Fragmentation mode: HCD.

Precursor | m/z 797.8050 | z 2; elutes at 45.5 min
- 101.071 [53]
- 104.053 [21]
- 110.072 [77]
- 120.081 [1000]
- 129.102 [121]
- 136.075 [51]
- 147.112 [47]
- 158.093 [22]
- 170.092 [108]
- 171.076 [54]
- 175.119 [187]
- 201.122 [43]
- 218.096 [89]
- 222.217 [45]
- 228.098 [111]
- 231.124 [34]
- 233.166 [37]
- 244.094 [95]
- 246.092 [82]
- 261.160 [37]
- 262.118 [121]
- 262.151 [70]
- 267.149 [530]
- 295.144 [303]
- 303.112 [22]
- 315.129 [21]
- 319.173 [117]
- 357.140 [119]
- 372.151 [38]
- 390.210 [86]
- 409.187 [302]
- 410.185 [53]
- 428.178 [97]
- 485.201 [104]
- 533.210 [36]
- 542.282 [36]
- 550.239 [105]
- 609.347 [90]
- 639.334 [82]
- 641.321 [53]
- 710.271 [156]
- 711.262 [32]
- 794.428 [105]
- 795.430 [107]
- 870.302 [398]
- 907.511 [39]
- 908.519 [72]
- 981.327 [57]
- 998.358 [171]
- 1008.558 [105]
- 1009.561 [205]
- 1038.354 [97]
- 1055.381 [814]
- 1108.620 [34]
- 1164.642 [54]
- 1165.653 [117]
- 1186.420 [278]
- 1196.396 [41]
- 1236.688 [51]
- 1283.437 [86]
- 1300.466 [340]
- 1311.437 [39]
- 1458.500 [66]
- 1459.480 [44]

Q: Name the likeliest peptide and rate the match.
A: FFNMGQC[Carbamidomethyl]C[Carbamidomethyl]C[Carbamidomethyl]AGSR (confidence 0.99)

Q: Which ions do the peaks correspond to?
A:
- imm. Q, 101.07
- imm. M, 104.05
- imm. F, 120.08
- y1-NH3, 158.09
- y1, 175.12
- int. NM-CO, 218.10
- int. NM, 246.09
- int. FN, 262.12
- y2, 262.15
- a2, 267.15
- b2, 295.14
- int. NMG, 303.11
- y3, 319.17
- y4, 390.21
- b3, 409.19
- y5-NH3, 533.21
- y5, 550.24
- y6, 710.27
- y7, 870.30
- y8-NH3, 981.33
- y8, 998.36
- y9-NH3, 1038.35
- y9, 1055.38
- y10, 1186.42
- y11-NH3, 1283.44
- y11, 1300.47

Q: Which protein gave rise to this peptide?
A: Aldehyde dehydrogenase X, mitochondrial (ALDH1B1, P30837), residues 312 to 324.

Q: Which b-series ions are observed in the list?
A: b2 and b3.